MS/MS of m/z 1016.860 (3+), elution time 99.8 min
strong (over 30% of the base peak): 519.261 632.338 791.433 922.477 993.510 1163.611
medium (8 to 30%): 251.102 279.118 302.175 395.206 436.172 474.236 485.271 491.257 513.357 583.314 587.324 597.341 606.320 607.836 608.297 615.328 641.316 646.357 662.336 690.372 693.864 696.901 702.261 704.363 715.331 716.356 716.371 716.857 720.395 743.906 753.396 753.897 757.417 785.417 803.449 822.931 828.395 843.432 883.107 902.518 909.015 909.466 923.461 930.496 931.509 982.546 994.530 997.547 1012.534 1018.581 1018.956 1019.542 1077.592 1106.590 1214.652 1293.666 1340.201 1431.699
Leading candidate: AGLNYIGLQGNIGC[Carbamidomethyl]LVNGAGLAMATMDIIK, highly likely, 90%
Elemental formula: C132H222N36O40S3
Monoisotopic mass: 3047.5606 Da
Backbone bonds with an ion: 11 of 29
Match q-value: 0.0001
Assigned peaks: a5 (491.257), b5 (519.261), b6 (632.338), y6 (720.395), b8-NH3 (785.417), y7 (791.433), y8 (922.477), b9 (930.496), y9 (993.510), y10 (1106.590), y11 (1163.611), b12 (1214.652), b14 (1431.699)

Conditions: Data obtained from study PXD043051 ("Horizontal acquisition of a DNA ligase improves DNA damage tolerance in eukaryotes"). The biological material was derived from Adineta vaga. Experimental condition: material: whole animal soluble protein extract. The proteins underwent trypsin digestion. Acquisition was done on timsTOF Pro.